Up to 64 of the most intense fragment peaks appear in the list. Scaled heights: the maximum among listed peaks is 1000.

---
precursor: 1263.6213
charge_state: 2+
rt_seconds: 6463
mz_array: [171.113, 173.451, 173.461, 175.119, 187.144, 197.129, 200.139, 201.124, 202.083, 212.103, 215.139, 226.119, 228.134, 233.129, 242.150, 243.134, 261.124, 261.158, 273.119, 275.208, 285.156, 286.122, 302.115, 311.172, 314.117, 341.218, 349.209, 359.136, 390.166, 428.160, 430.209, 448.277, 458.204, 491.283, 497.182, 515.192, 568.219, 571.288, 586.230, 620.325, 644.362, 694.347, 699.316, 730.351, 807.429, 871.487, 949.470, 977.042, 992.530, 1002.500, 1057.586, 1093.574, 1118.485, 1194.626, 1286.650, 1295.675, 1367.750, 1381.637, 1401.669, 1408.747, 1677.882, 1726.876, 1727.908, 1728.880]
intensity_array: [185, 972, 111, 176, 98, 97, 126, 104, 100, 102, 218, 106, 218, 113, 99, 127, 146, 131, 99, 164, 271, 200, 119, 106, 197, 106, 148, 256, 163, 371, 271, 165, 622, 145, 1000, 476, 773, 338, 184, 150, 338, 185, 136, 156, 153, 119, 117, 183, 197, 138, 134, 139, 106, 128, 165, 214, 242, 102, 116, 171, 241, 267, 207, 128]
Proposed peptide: C(pyrocam)GINSALTGNFLTTTGTTIETDKK (more likely than not, 70%)
Ions assigned:
- 275.21: y2
- 491.28: y4
- 620.33: y5
- 992.53: y9
- 1093.57: y10
- 1194.63: y11
- 1295.68: y12
- 1408.75: y13
- 1726.88: y16
- 314.12: b3
- 428.16: b4
- 515.19: b5
- 586.23: b6
- 699.32: b7
- 1118.49: b11
- 497.18: b5-H2O
- 568.22: b6-H2O
- 286.12: a3
- 273.12: NSA internal
- 285.16: GIN internal

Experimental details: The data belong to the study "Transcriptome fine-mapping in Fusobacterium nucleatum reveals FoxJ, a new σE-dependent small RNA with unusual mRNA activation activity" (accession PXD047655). The sample was obtained from Fusobacterium nucleatum subsp. nucleatum ATCC 23726. Conditions of this sample: strain: ATCC 23726; material: cells; genome: NZ_CP028109.1. The protease used was trypsin. Setup: Orbitrap Fusion, HCD.